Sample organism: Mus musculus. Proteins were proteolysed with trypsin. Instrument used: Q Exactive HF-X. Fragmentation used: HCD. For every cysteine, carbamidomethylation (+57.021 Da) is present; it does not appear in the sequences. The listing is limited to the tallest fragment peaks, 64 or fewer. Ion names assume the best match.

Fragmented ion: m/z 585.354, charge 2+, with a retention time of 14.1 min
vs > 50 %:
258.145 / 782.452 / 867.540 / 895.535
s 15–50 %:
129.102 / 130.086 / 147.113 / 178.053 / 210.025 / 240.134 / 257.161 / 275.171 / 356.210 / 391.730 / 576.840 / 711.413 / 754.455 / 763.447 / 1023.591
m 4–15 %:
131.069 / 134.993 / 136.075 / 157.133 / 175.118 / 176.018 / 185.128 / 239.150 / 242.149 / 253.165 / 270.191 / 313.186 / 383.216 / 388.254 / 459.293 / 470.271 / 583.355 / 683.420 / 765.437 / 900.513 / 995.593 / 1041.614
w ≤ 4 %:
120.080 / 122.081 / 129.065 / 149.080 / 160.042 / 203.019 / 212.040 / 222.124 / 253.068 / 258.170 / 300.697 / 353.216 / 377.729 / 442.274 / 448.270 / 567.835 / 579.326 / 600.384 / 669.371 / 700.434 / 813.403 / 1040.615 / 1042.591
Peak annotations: y1 = 147.113, y2 = 275.171, y3 = 388.254, y4 = 459.293, y6 = 700.434, y8 = 900.513, b2 = 270.191, b4 = 470.271, b5 = 583.355, b6 = 711.413, b6^2 = 356.210, b7 = 782.452, b7^2 = 391.730, b8 = 895.535, b8^2 = 448.270, b9 = 1023.591, y1-H2O = 129.102, y1-NH3 = 130.086, y2-H2O = 257.161, y2-NH3 = 258.145, b2-NH3 = 253.165, b7-NH3^2 = 383.216, a4 = 442.274, a6 = 683.420, a7 = 754.455, a8 = 867.540, a9 = 995.593, p-NH3^2 = 576.840, internal AL-CO = 157.133, internal AL = 185.128, internal LQ = 242.149, internal LQA = 313.186
Rank 1: LRAELQALQK, 99%
PTMs: none | Matched intensity: 79% | Bond coverage: 7 of 9 | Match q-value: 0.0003 | Taxon: Mus musculus